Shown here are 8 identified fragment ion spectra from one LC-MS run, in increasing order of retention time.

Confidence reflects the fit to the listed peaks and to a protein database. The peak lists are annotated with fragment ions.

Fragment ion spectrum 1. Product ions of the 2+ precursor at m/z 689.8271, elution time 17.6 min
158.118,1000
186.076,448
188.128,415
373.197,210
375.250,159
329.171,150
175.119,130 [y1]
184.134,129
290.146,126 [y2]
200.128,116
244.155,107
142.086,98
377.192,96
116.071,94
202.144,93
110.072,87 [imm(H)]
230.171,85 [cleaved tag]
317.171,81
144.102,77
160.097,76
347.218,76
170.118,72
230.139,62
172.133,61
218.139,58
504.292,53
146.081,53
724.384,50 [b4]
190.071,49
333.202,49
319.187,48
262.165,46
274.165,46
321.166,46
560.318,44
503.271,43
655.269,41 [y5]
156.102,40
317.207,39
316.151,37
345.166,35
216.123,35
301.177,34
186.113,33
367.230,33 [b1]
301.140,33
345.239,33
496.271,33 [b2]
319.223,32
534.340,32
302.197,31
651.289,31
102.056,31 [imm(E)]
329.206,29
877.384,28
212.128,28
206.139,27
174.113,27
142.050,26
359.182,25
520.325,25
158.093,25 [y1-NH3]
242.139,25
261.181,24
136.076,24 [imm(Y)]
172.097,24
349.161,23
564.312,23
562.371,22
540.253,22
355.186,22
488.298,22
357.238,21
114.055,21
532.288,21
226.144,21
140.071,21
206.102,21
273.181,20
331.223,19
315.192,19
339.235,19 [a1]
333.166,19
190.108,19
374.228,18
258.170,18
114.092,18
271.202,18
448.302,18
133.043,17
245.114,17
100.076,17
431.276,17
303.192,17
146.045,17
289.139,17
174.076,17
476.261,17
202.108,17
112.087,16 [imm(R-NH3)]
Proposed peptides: {"[+229.1629]-HEIDSYDDR": 0.90}
Monoisotopic mass: 1377.6364 Da
Bonds covered: 5 of 8
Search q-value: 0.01
Species: Mus musculus

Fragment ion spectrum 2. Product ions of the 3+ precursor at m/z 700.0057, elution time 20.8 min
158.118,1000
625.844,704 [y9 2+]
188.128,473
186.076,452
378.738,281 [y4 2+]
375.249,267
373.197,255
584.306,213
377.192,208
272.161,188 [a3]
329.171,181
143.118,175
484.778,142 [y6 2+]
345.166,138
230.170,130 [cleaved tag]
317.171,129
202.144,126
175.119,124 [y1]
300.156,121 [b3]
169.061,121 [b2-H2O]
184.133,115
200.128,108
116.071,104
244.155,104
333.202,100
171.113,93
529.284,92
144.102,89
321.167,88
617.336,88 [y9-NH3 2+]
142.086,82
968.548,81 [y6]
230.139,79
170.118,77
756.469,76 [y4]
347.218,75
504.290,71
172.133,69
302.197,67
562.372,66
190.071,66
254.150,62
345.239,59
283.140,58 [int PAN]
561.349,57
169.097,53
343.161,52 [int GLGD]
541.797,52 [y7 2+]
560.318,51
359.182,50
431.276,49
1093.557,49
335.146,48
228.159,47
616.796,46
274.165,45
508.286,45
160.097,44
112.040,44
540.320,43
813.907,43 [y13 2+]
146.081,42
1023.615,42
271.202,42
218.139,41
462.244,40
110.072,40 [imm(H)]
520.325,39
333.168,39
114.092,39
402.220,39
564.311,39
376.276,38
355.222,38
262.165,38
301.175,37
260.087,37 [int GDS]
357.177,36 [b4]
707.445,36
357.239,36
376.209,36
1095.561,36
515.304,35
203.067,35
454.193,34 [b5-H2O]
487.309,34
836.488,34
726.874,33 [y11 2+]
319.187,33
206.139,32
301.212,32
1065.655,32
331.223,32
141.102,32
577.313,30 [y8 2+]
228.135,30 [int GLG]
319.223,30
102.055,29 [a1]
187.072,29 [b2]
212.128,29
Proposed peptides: {"[+42.0106]-SGLGDSSSDPANPDSHK[+229.1629]R": 0.99}
Monoisotopic mass: 2096.9926 Da
Bonds covered: 11 of 17
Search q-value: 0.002
Species: Mus musculus

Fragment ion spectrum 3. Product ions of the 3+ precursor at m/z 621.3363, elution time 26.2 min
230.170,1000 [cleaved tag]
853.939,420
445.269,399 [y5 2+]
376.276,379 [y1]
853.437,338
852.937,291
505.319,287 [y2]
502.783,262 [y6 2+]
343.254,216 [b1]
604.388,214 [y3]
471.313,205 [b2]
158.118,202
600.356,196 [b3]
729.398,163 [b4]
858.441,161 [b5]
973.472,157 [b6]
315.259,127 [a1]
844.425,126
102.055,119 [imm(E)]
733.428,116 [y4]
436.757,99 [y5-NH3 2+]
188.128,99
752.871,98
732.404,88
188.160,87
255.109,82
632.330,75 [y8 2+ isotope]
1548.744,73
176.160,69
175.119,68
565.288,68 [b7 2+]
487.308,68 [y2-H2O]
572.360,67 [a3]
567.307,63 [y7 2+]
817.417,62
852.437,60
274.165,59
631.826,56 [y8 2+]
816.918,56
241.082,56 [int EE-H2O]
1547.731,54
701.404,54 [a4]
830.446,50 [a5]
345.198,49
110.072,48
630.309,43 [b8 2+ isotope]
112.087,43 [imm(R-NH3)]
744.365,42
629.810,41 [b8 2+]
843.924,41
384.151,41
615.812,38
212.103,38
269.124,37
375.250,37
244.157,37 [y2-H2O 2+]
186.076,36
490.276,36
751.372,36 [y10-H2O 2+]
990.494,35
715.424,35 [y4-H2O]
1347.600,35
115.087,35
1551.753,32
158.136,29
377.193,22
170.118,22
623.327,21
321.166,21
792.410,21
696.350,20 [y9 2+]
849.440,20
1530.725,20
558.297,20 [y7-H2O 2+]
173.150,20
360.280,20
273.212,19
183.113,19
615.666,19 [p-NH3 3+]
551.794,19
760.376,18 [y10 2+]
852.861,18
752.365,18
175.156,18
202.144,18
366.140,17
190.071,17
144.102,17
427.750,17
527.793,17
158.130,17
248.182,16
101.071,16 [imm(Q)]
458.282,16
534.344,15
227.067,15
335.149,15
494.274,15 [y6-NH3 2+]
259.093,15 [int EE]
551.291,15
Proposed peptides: {"[+229.1629]-LQEEEDREVEK[+229.1629]": 0.99}
Monoisotopic mass: 1860.9835 Da
Bonds covered: 10 of 10
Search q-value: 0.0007
Species: Mus musculus

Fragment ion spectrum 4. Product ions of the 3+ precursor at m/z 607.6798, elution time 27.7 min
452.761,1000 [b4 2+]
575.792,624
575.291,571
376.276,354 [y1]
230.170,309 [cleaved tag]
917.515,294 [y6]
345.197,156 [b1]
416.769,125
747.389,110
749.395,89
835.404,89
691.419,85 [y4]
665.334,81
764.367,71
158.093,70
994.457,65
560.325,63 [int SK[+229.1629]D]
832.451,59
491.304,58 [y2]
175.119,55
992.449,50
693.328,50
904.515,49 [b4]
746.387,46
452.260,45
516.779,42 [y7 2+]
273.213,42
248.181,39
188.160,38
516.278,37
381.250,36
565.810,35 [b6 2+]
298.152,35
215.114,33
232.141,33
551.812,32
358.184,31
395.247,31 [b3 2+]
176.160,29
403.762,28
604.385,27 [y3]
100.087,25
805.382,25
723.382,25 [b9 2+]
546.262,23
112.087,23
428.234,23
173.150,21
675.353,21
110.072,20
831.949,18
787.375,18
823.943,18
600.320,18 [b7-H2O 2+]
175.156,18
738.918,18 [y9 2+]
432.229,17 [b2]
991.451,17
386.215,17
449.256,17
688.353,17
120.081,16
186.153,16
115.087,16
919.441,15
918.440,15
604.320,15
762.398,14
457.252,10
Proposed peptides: {"[+229.1629]-DSK[+229.1629]DPESLDK[+229.1629]": 0.99}
Monoisotopic mass: 1820.0136 Da
Bonds covered: 8 of 9
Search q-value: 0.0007
Species: Mus musculus

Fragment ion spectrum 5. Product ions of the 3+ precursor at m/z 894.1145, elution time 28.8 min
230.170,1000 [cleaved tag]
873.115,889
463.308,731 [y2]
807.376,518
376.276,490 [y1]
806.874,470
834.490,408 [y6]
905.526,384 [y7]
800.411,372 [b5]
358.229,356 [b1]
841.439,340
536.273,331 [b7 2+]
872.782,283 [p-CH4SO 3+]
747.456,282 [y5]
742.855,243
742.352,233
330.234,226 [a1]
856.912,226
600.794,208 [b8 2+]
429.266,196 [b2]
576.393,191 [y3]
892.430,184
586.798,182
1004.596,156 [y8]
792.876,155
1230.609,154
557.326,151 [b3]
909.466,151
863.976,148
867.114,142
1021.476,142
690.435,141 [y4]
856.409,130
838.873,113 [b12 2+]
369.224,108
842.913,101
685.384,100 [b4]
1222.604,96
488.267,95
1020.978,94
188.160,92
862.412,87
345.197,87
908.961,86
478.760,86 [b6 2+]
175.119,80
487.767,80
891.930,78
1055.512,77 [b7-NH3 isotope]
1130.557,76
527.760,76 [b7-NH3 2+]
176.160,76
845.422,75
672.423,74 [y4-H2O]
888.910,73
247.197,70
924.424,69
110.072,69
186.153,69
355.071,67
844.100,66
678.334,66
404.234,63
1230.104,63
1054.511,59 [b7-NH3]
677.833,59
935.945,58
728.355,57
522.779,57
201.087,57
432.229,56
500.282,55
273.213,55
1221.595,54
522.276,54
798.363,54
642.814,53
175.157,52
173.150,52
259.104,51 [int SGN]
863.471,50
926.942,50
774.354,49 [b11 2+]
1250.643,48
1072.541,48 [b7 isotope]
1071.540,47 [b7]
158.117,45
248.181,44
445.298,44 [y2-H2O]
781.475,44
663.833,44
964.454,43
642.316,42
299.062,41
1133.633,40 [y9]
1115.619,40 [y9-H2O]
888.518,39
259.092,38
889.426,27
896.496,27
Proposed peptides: {"[+229.1629]-QAQQDRDEM[+15.9949]AEEVASGNLSK[+229.1629]": 0.99}
Monoisotopic mass: 2679.3176 Da
Bonds covered: 17 of 19
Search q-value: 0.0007
Species: Mus musculus

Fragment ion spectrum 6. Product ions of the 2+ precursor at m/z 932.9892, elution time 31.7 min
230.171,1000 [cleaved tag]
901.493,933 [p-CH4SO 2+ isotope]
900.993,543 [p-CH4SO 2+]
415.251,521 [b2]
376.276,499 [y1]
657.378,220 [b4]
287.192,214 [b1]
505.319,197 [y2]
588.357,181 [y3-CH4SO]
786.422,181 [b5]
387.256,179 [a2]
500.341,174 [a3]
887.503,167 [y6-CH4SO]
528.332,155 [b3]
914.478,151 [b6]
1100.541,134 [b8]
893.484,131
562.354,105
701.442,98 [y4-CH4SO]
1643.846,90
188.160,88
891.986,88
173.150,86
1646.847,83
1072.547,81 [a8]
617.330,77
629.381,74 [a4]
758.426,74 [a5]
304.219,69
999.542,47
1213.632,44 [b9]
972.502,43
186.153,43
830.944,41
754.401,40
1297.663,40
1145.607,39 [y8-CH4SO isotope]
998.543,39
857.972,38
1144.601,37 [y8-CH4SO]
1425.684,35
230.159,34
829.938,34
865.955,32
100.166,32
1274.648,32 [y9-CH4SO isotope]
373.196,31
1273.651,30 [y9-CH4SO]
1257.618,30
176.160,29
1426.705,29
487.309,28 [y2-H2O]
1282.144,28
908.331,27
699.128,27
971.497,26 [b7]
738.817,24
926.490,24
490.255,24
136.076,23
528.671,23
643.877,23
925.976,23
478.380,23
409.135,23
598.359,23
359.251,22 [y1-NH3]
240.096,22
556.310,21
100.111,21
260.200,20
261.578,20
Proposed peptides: {"[+229.1629]-GQIEEQGELM[+15.9949]EK[+229.1629]": 0.99}
Monoisotopic mass: 1863.9654 Da
Bonds covered: 11 of 11
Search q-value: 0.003
Species: Mus musculus

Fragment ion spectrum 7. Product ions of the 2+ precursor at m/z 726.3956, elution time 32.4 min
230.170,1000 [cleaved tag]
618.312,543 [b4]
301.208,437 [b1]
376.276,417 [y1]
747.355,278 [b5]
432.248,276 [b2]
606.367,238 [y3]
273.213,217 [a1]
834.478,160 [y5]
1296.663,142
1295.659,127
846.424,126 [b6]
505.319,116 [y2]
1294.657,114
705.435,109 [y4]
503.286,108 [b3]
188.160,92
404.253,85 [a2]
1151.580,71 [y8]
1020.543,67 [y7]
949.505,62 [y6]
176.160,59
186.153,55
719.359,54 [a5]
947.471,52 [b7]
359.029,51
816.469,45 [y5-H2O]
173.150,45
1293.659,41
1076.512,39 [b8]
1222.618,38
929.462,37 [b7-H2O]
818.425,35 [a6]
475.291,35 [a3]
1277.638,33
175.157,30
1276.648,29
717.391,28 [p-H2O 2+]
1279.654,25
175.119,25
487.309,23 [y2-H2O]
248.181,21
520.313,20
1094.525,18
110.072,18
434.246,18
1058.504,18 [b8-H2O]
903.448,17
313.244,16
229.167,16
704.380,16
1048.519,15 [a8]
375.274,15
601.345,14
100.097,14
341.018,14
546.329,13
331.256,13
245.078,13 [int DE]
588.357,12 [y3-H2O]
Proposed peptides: {"[+229.1629]-AMADEVTEK[+229.1629]": 0.99}
Monoisotopic mass: 1450.7743 Da
Bonds covered: 8 of 8
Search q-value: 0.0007
Species: Mus musculus

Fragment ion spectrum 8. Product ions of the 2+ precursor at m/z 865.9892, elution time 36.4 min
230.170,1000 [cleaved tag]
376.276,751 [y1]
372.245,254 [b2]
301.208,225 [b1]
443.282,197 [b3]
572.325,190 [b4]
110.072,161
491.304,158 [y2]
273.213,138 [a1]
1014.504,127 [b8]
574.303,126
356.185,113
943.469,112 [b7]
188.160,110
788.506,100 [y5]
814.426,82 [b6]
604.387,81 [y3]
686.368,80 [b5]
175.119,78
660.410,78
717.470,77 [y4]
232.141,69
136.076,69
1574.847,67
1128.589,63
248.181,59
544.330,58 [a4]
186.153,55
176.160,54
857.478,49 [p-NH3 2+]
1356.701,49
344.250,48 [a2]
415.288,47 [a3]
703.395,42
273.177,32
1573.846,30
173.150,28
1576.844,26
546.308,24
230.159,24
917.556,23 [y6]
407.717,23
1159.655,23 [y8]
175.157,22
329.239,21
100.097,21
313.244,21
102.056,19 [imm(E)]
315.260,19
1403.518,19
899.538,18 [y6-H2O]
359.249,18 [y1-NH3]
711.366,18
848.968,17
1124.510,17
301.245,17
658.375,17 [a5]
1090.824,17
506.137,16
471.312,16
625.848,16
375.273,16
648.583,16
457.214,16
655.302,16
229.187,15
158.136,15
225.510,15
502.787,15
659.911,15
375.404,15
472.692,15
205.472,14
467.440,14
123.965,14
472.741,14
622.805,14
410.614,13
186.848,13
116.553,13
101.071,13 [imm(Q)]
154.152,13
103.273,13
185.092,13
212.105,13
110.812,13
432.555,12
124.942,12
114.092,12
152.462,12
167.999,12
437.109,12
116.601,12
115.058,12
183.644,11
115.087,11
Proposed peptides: {"[+229.1629]-AAAENQEALIDK[+229.1629]": 0.99}
Monoisotopic mass: 1729.9616 Da
Bonds covered: 11 of 11
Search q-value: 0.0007

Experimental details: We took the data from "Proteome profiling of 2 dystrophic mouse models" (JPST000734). Source species: Mus musculus. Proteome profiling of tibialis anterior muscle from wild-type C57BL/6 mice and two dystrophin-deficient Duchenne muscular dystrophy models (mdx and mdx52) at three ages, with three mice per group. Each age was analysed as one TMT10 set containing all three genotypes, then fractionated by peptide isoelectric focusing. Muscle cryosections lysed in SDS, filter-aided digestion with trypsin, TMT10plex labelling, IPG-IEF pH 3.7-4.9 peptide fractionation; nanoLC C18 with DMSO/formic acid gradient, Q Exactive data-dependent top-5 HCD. Conditions of this sample: strain: C57BL/6 background; material: tibialis anterior muscle; health: mixed: healthy and Duchenne muscular dystrophy models; multiplexed genotypes: wild type, mdx, mdx52 (3 mice each); fraction: IEF fraction 29. The digesting enzyme was trypsin. The peptide ions were fragmented by HCD; the mass spectrometer was Q Exactive.